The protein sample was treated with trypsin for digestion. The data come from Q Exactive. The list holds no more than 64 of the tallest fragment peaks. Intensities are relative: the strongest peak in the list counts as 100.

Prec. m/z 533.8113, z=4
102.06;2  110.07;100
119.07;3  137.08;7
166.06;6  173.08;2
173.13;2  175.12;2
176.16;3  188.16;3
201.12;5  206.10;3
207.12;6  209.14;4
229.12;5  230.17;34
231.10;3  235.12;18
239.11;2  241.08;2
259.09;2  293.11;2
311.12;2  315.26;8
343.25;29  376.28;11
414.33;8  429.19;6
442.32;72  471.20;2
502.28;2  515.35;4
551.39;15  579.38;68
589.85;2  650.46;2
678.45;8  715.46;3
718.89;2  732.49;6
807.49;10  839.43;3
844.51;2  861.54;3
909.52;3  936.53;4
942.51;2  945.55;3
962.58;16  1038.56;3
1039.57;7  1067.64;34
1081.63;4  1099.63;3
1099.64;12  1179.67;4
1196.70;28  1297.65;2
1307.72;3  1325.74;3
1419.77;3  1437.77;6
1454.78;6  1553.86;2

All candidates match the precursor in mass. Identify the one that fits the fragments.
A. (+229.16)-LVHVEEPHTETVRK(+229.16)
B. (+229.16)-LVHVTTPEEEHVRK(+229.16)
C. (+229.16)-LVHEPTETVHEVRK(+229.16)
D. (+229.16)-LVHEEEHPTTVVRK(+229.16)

A, peptide (+229.16)-LVHVEEPHTETVRK(+229.16). Match counts for b and y ions: 15 for A, 7 for B, 5 for C and 5 for D.

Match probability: 99%
Matched peaks: imm H (110.07), b2 (442.32), b3 (579.38), whole tag (230.17), b1 (343.25), y8 (1196.70), internal PH (235.12), y6 (962.58), a3 (551.39), y7 (1099.64), y1 (376.28), b5 (807.49), a1 (315.26), b4 (678.45), a2 (414.33), y10 (1454.78), internal PH-28 (207.12), y4 (732.49), internal TV (201.12), internal VE (229.12), y8-17 (1179.67), y7-18 (1081.63), b6 (936.53), y2-17 (515.35), y5 (861.54), y6-17 (945.55), y9-18 (1307.72), y9 (1325.74), y4-17 (715.46), internal TE (231.10), y10-18^2 (718.89), a4 (650.46), imm E (102.06), internal EE (259.09), internal HT (239.11), internal EE-18 (241.08), y11 (1553.86), y5-17 (844.51), y8-18^2 (589.85), internal TV-28 (173.13)